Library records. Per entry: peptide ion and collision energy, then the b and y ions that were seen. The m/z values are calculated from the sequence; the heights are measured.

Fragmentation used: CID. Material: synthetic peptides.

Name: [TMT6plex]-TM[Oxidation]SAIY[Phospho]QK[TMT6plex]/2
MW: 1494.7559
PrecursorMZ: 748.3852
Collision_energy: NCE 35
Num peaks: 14
331.218 49 b1
376.276 98 y1
430.728 2 y4 2+
478.253 42 b2
504.334 45 y2
565.285 38 b3
583.280 6 y7 2+
636.322 81 b4
860.448 89 y4
931.485 78 y5
992.436 21 b6
1018.517 100 y6
1120.495 50 b7
1165.553 28 y7

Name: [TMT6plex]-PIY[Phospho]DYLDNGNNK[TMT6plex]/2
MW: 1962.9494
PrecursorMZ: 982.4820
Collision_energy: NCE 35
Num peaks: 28
327.223 1 b1
376.276 39 y1
440.307 8 b2
445.730 6 y6 2+
490.319 13 y2
502.272 8 y7 2+
583.804 3 y8 2+
604.362 9 y3
641.317 3 y9 2+
661.383 46 y4
683.337 11 b3
762.832 9 y10 2+
775.426 88 y5
798.364 91 b4
819.374 11 y11 2+
890.453 40 y6
961.427 65 b5
1003.537 13 y7
1074.511 34 b6
1166.600 66 y8
1189.538 100 b7
1281.627 8 y9
1303.581 23 b8
1360.602 5 b9
1474.645 15 b10
1524.657 8 y10
1588.688 13 b11
1637.741 6 y11

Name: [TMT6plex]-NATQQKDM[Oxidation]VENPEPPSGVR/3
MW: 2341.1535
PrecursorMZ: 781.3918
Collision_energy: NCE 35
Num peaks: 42
306.677 7 y6 2+
331.209 3 y3
415.250 1 b2
418.241 1 y4
419.725 16 y8 2+
450.759 4 b6 2+
476.746 6 y9 2+
508.272 3 b7 2+
515.294 9 y5
516.298 3 b3
541.267 4 y10 2+
581.790 7 b8 2+
590.801 4 y11 2+
612.346 96 y6
631.324 26 b9 2+
644.357 3 b4
664.319 6 y12 2+
695.845 81 b10 2+
721.833 14 y13 2+
741.389 16 y7
752.867 100 b11 2+
801.393 6 b12 2+
838.442 86 y8
849.909 6 y15 2+
865.914 63 b13 2+
900.510 10 b6
914.441 6 b14 2+
952.485 30 y9
962.967 1 b15 2+
964.463 4 y17 2+
999.981 1 y18 2+
1006.483 4 b16 2+
1015.537 6 b7
1081.527 21 y10
1084.528 13 b18 2+
1162.572 3 b8
1180.596 9 y11
1261.641 3 b9
1390.683 3 b10
1442.658 1 y13
1504.726 4 b11
1730.822 3 b13

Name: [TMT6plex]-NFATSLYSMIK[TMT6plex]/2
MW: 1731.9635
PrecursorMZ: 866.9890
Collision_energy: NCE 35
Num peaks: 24
344.213 49 b1
376.276 94 y1
489.360 48 y2
491.282 60 b2
492.293 16 y6 2+
535.810 4 y7 2+
562.319 70 b3
586.333 3 y8 2+
620.400 56 y3
621.852 17 y9 2+
663.366 51 b4
695.386 60 y10 2+
707.432 100 y4
750.398 69 b5
870.496 12 y5
983.580 49 y6
1026.546 61 b7
1070.612 72 y7
1113.578 37 b8
1171.659 76 y8
1242.697 66 y9
1244.618 25 b9
1357.702 46 b10
1389.765 29 y10

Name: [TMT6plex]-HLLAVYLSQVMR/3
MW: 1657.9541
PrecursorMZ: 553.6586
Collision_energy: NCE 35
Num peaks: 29
175.119 5 y1
240.660 2 b2 2+
297.202 6 b3 2+
306.159 24 y2
310.663 3 y5 2+
332.721 28 b4 2+
367.229 6 b1
382.255 50 b5 2+
405.228 19 y3
448.737 13 y7 2+
463.787 100 b6 2+
480.313 6 b2
498.271 8 y8 2+
520.329 87 b7 2+
533.286 27 y4
563.845 10 b8 2+
593.397 8 b3
620.318 73 y5
627.874 32 b9 2+
664.434 16 b4
677.408 72 b10 2+
733.403 28 y6
742.928 40 b11 2+
763.503 25 b5
896.466 20 y7
926.566 6 b6
995.534 2 y8
1039.650 1 b7
1066.571 1 y9

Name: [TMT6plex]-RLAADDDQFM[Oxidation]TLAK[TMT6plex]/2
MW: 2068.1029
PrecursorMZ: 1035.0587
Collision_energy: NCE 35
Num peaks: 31
376.276 36 y1
386.271 4 b1
447.313 11 y2
499.355 2 b2
560.397 9 y3
570.393 4 b3
631.322 2 b9 2+
641.430 7 b4
661.445 10 y4
704.840 1 b10 2+
714.848 1 y10 2+
755.364 6 b11 2+
756.457 85 b5
808.480 5 y5
811.906 2 b12 2+
842.427 2 y13 2+
847.424 7 b13 2+
871.484 80 b6
955.548 7 y6
986.510 100 b7
1083.607 34 y7
1114.569 3 b8
1198.634 33 y8
1261.637 6 b9
1313.661 35 y9
1408.673 3 b10
1428.688 2 y10
1499.725 4 y11
1622.805 2 b12
1683.846 2 y13
1693.842 8 b13

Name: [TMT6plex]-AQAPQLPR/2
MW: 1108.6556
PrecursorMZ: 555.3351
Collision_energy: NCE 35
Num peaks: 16
175.119 17 y1
257.161 2 y4 2+
272.172 21 y2
301.207 33 b1
385.256 12 y3
405.235 1 y7 2+
429.266 42 b2
500.303 73 b3
513.314 7 y4
597.356 1 b4
610.367 45 y5
681.404 33 y6
725.414 61 b5
809.463 46 y7
838.498 100 b6
935.551 15 b7

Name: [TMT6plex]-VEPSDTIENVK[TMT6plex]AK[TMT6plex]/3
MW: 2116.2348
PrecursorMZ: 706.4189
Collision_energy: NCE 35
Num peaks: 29
329.239 13 b1
376.276 15 y1
402.789 5 y3 2+
447.313 15 y2
452.323 10 y4 2+
458.281 43 b2
509.345 38 y5 2+
555.334 2 b3
573.866 16 y6 2+
630.408 10 y7 2+
642.366 6 b4
680.932 69 y8 2+
738.445 5 y9 2+
757.393 43 b5
804.571 17 y3
830.488 100 y11 2+
835.972 21 b11 2+
858.441 12 b6
871.490 13 b12 2+
895.009 40 y12 2+
903.639 5 y4
971.525 19 b7
1017.682 7 y5
1100.567 11 b8
1146.725 4 y6
1214.610 4 b9
1259.809 1 y7
1313.679 2 b10
1360.856 1 y8

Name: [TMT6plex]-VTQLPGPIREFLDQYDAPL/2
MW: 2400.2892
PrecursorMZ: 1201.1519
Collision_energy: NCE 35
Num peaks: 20
558.345 3 b3
671.429 8 b4
706.341 1 y6
790.972 2 b12 2+
848.485 22 b13 2+
912.514 5 b14 2+
994.046 5 b15 2+
1035.640 1 b8
1051.560 100 b16 2+
1081.520 1 y9
1087.078 49 b17 2+
1135.605 4 b18 2+
1191.741 1 b9
1320.784 1 b10
1467.852 1 b11
1580.936 2 b12
1695.963 9 b13
1730.875 13 y15
1824.022 1 b14
1843.959 1 y16

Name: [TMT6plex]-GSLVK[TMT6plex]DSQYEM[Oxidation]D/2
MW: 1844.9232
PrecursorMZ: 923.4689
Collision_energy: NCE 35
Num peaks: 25
281.080 1 y2
287.192 1 b1
374.224 3 b2
410.123 1 y3
487.308 6 b3
529.834 58 b6 2+
573.186 6 y4
586.376 8 b4
637.379 19 b8 2+
701.245 3 y5
718.911 30 b9 2+
780.377 2 y11 2+
783.432 100 b10 2+
788.277 8 y6
856.950 33 b11 2+
903.304 3 y7
943.634 6 b5
1058.661 43 b6
1145.693 3 b7
1260.562 5 y8
1273.752 6 b8
1359.630 2 y9
1436.815 3 b9
1559.746 1 y11
1565.858 2 b10

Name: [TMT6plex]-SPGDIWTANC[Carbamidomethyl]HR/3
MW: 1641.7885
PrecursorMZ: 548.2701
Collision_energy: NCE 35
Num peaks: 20
175.119 4 y1
293.629 5 y4 2+
312.178 5 y2
317.202 3 b1
329.148 8 y5 2+
379.672 15 y6 2+
471.276 5 b3
472.209 30 y3
529.253 28 y8 2+
586.303 100 b4
586.767 29 y9 2+
657.289 49 y5
663.804 2 y11 2+
699.387 94 b5
734.846 11 b11 2+
758.336 58 y6
885.467 13 b6
944.416 11 y7
986.514 3 b7
1057.500 1 y8

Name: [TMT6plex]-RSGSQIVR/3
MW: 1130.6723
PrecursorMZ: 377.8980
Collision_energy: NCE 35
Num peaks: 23
175.119 51 y1
193.639 14 b1 2+
237.155 4 b2 2+
258.169 2 y4 2+
265.666 3 b3 2+
274.187 24 y2
301.685 5 y5 2+
309.182 10 b4 2+
330.195 3 y6 2+
373.211 35 b5 2+
373.711 4 y7 2+
386.271 3 b1
387.271 33 y3
429.753 66 b6 2+
473.303 4 b2
479.288 100 b7 2+
515.330 17 y4
602.362 4 y5
617.357 4 b4
659.383 6 y6
745.415 4 b5
746.416 3 y7
858.500 5 b6

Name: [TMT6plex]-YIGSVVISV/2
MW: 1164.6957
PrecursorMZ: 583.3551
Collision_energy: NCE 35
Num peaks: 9
205.118 30 y2
318.202 27 y3
417.271 7 y4
506.318 7 b2
516.339 40 y5
563.339 17 b3
749.440 23 b5
848.508 100 b6
961.592 90 b7